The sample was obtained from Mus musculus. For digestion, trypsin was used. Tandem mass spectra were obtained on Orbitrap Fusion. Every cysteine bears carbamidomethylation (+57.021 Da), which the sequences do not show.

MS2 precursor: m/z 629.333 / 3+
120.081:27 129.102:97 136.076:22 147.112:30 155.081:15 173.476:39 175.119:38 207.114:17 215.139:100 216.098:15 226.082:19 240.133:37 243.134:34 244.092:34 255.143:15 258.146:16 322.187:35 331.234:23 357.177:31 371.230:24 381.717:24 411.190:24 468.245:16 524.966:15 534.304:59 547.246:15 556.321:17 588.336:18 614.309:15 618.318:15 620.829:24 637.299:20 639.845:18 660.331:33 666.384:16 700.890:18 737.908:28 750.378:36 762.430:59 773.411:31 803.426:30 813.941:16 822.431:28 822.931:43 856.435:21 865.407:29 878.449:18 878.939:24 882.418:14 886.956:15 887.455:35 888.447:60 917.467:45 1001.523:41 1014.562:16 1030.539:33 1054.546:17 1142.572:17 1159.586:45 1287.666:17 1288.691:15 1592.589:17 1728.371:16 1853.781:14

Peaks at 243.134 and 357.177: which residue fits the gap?
With a residue mass of 114.043, asparagine (N) matches the gap of 114.043.

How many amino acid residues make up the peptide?
Length: 16 residues.

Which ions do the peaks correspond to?
129.102 -> y1-H2O | 147.112 -> y1 | 215.139 -> a2 | 243.134 -> b2 | 331.234 -> y3 | 357.177 -> b3 | 371.230 -> internal ELK | 588.336 -> y5 | 700.890 -> y12++ | 803.426 -> y7 | 822.431 -> y14++ | 822.931 -> y14++ isotope | 856.435 -> b7 | 878.449 -> y15-NH3++ | 886.956 -> y15++ | 917.467 -> y8 | 1030.539 -> y9 | 1142.572 -> y10-NH3 | 1159.586 -> y10

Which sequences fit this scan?
IENELKEINTNQEALK, probability 99%